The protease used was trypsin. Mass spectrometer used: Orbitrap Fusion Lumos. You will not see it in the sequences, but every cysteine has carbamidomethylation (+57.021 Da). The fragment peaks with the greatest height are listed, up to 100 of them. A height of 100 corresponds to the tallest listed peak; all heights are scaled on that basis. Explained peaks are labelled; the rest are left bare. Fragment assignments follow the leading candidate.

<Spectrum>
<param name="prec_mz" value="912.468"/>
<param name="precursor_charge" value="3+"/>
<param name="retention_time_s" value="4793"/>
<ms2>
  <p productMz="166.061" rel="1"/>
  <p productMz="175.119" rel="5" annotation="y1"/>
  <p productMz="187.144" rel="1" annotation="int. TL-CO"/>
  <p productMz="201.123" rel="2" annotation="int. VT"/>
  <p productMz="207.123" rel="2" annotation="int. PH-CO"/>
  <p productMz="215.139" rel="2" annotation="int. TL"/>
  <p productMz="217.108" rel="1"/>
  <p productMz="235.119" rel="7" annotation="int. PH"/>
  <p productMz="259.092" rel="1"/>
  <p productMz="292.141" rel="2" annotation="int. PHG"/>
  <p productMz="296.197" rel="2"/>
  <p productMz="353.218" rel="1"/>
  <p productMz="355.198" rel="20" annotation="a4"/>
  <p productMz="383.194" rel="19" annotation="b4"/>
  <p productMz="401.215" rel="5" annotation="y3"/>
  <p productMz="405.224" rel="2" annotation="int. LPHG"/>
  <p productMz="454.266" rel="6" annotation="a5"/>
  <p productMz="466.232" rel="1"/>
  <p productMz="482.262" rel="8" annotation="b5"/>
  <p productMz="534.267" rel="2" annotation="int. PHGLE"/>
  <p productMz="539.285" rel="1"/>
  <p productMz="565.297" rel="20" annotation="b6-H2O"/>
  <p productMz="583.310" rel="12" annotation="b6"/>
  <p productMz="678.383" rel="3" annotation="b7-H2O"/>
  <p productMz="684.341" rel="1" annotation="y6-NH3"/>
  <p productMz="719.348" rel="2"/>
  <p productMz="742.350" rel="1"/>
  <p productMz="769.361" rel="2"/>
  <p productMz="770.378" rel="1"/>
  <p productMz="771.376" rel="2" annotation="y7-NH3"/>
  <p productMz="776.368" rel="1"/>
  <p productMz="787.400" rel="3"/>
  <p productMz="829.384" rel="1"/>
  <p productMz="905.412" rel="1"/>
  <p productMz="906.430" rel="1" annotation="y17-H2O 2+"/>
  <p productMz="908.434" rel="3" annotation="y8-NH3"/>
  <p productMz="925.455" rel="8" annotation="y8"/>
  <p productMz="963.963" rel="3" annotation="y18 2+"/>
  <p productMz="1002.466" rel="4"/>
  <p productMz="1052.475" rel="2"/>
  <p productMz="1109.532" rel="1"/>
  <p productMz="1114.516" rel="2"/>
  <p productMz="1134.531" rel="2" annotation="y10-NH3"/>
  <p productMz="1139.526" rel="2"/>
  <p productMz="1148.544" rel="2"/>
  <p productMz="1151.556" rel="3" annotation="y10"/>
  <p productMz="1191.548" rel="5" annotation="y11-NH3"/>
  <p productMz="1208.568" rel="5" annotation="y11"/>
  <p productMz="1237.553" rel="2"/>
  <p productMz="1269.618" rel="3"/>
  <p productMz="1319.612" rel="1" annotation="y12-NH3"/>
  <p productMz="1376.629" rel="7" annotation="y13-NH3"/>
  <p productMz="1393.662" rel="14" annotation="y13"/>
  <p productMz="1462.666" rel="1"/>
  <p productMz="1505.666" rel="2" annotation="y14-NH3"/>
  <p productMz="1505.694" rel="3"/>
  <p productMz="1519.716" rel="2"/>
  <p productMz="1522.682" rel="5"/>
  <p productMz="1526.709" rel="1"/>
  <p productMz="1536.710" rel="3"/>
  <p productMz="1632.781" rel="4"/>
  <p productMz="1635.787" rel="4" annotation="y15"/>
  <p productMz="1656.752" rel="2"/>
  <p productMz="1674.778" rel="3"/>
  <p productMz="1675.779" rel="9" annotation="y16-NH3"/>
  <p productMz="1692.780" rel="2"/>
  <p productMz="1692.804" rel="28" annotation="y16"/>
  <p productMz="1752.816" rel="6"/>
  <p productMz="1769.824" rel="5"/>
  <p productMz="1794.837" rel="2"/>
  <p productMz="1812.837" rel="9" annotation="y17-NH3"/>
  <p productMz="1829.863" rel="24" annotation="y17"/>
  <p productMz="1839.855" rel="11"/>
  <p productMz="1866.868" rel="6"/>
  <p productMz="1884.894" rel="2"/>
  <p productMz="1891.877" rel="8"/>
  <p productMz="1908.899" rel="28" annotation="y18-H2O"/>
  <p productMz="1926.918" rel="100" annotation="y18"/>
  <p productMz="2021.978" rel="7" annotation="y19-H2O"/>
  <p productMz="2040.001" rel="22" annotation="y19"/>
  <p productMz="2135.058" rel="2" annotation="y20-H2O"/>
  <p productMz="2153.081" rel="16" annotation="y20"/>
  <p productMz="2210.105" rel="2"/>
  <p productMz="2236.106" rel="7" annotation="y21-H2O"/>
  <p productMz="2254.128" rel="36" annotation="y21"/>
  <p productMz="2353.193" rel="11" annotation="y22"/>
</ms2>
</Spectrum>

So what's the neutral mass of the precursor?
The neutral mass is 2734.382 Da, from (m/z − 1.00728) × 3.

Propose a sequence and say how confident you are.
(pyro)-QTGLVTLLPHGLEGQGPEHSSGRPER, 0.99

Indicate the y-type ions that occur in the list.
y1, y3, y8, y10, y11, y13, y15, y16, y17, y18, y19, y20, y21 and y22.

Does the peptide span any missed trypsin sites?
Zero.